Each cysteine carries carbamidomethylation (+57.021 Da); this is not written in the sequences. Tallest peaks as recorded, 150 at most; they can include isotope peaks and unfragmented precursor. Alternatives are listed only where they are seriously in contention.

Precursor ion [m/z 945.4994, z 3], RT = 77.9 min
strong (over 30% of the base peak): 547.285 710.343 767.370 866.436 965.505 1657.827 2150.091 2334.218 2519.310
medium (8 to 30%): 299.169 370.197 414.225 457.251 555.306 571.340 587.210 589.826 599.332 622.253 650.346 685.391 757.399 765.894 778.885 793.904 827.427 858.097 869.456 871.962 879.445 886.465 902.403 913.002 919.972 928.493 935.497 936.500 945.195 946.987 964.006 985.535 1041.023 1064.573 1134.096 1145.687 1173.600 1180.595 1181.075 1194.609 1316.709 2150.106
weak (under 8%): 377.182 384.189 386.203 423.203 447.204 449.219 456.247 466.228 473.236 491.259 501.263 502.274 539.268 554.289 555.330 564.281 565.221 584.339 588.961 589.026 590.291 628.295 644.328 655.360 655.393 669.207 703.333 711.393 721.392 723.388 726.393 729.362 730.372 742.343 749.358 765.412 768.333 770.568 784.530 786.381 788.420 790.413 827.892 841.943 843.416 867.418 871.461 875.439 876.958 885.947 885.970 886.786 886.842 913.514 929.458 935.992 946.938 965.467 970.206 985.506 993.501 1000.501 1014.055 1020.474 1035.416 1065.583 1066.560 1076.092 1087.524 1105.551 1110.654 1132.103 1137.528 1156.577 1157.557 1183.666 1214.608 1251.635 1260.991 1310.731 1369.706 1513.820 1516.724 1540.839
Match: TTINAALAEDATKLDEIVVVGYGSQQK
Est. probability: 99%
Alternatives: none found
PTMs: none
Elemental formula: C123H204N32O44
Monoisotopic mass: 2833.4709 Da
Mass error: +1.9 ppm
Share of listed intensity explained: 47%
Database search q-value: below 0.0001
Protein's organism: Flavobacterium johnsoniae
Observed mass: 2833.476 Da
Order not fixed by the main ion series: N4-A5, A8-D10, A11-E16, G23-K27
Ion assignments:
ion	m/z
y7	767.370
y8	866.436
y9	965.505
y22	2334.218
y5	547.285
y6	710.343
y24	2519.310
b16	1657.827
y20	2150.091
y10	1064.573
b18(2+)	935.497
b7	685.391
y25(2+)	1316.709
b17(2+) iso1	886.465
int(INA)	299.169
y23-NH3(2+)	1194.609
b17(2+)	885.970
b10	1000.501
b6-H2O	554.289
y24-NH3(2+)	1251.635
y3-NH3	386.203
b17-H2O(2+)	876.958
y7(2+)	384.189
int(VGYG)	377.182
y7-H2O	749.358
y4-NH3	473.236
b18(2+) iso1	935.992
y21(2+)	1132.103
b5	501.263
y10 iso1	1065.583
y20-H2O(2+)	1066.560

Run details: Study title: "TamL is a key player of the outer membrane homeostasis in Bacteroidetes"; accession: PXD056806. The analysed material came from Flavobacterium johnsoniae. Recorded for this sample: medium: CYE medium. Digestion of the proteins employed trypsin. Instrument = timsTOF Pro.